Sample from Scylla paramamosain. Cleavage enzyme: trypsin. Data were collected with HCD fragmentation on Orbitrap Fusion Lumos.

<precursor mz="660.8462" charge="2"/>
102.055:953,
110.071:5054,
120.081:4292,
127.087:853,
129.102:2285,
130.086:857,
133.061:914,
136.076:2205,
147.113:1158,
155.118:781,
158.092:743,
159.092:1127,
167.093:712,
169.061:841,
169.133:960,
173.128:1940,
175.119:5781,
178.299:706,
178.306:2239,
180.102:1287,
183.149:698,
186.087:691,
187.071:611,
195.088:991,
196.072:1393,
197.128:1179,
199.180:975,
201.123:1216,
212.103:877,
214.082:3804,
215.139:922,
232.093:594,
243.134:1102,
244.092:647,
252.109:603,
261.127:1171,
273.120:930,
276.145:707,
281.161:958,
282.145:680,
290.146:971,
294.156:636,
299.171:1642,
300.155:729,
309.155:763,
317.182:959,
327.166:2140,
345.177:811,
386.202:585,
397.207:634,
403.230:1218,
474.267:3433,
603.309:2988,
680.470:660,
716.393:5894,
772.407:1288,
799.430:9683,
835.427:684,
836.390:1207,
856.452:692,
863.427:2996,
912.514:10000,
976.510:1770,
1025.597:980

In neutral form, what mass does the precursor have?
It is 1319.678 Da, since (m/z − 1.00728) × 2 gives that value.

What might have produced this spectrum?
1. GSSIIM(ox)LEALDR - 0.99

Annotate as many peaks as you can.
175.119 y1
290.146 y2
403.230 y3
474.267 y4
603.309 y5
716.393 y6
863.427 y7
976.510 y8
232.093 b3
345.177 b4
158.092 y1-17
273.120 y2-17
386.202 y3-17
799.430 y7-64
912.514 y8-64
1025.597 y9-64
214.082 b3-18
327.166 b4-18
317.182 a4
300.155 int(ALD)
102.055 immonium E

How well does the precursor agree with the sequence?
Error +1.8 ppm vs. calculated m/z 660.8450.

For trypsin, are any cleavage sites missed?
No site was missed.

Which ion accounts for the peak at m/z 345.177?
m/z 345.177 corresponds to b4, i.e. the first 4 residues (GSSI), charge 1+.